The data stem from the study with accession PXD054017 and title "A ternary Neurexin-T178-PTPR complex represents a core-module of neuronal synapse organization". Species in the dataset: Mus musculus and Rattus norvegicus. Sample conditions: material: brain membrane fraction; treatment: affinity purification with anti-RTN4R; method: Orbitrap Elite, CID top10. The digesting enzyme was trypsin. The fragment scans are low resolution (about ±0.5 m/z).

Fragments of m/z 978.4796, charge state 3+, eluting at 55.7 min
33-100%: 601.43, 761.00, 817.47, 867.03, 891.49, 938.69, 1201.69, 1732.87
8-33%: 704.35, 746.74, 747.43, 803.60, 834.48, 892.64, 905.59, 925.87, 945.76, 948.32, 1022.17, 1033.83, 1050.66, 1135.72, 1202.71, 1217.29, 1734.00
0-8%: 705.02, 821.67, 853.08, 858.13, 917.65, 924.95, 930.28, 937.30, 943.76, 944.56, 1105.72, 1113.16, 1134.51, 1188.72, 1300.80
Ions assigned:
y7	834.48
y8	891.49
y12	1201.69
y12++	601.43
y13	1300.80
y20++	1105.72
b12++	704.35
b13++	761.00
b14++	817.47
b15	1732.87
b15++	867.03
b19++	1022.17
b20++	1050.66
y9-H2O	944.56
y17-H2O++	905.59
b15-H2O++	858.13
y8 13C	892.64
y12 13C	1202.71
b15 13C	1734.00
Assignment: YAASDSEPERDE[Carbamidomethyl]LLVPAAAGPYATVQR - 10% or YAASDSEPE[Carbamidomethyl]RDELLVPAAAGPYATVQR - 10% or YAASDSEPERD[Carbamidomethyl]ELLVPAAAGPYATVQR - 10%
Observed mass: 2932.417 Da